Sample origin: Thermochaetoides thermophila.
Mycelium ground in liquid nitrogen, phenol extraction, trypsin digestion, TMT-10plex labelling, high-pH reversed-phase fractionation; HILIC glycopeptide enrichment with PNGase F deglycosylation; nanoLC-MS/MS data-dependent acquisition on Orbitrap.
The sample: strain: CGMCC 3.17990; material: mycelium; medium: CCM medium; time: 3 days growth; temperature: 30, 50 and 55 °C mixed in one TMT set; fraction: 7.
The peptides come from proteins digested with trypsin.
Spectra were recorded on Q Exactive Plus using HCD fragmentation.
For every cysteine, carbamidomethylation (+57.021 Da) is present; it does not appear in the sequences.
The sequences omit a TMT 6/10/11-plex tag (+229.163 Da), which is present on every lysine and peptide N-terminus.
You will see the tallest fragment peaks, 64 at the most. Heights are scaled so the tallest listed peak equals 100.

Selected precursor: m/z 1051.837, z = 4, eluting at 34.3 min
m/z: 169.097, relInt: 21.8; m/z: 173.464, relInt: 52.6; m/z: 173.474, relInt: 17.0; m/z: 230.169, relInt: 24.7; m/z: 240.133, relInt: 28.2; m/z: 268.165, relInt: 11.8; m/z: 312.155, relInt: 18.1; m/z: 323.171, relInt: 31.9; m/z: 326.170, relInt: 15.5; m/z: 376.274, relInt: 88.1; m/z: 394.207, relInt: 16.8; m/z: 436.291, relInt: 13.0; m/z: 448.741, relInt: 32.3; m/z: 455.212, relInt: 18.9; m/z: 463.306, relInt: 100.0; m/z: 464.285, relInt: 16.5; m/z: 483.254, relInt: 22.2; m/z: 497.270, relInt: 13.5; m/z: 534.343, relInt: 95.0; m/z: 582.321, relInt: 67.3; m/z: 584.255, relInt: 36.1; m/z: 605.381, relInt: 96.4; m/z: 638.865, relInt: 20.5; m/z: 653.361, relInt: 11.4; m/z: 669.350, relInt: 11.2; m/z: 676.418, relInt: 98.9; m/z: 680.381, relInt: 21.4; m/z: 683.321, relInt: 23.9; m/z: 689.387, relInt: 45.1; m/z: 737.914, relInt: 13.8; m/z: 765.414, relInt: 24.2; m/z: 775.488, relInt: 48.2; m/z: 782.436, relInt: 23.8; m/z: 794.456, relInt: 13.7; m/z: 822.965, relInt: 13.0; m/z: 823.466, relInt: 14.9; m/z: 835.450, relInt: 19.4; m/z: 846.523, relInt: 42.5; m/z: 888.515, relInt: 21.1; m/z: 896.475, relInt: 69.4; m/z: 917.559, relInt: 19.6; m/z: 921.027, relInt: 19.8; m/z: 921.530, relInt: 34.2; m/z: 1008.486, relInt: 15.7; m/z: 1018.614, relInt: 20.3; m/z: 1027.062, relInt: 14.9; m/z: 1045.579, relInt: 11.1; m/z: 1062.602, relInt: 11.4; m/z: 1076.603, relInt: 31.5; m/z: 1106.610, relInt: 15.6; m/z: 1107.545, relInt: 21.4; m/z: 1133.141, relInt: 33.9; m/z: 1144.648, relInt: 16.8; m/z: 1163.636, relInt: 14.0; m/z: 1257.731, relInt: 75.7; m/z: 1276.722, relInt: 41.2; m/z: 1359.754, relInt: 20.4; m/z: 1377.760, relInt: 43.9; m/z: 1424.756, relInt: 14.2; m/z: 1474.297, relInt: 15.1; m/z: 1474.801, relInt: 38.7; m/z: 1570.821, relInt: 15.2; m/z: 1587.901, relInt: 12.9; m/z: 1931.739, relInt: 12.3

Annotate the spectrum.
376.274 [y1], 463.306 [y2], 534.343 [y3], 605.381 [y4], 676.418 [y5], 775.488 [y6], 846.523 [y7], 917.559 [y8], 1018.614 [y9], 1257.731 [y12], 669.350 [b4], 782.436 [b5], 896.475 [b6], 448.741 [b6++], 497.270 [b7++], 1106.610 [b8], 1163.636 [b9], 582.321 [b9++], 1276.722 [b10], 638.865 [b10++], 1377.760 [b11], 689.387 [b11++], 1474.801 [b12], 737.914 [b12++], 1587.901 [b13], 794.456 [b13++], 822.965 [b14++], 921.027 [b16++], 1027.062 [b18++], 1076.603 [b19++], 1133.141 [b20++], 1424.756 [b25++], 1474.297 [b26++], 326.170 [b4-H2O++], 765.414 [b5-NH3], 1359.754 [b11-H2O], 680.381 [b11-H2O++], 169.097 [PA internal], 240.133 [PAA internal], 268.165 [PLG internal], 312.155 [VPD internal], 455.212 [PLDE internal], 464.285 [PLGPV internal], 483.254 [PAATAA internal], 584.255 [PLDEE internal], 683.321 [PLDEEV internal], 230.169 [whole tag], 823.466 [b14++ 13C], 921.530 [b16++ 13C]

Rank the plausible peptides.
1. SHSQINPLGITPLGPVPDVLPLDEEVPAATAAVAAASK 0.99

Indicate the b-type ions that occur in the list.
b4, b5, b6, b7, b8, b9, b10, b11, b12, b13, b14, b16, b18, b19, b20, b25 and b26.

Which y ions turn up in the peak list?
y1, y2, y3, y4, y5, y6, y7, y8, y9 and y12.

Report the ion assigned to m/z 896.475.
The peak at m/z 896.475 is b6: the first 6 residues (SHSQIN), charge 1+.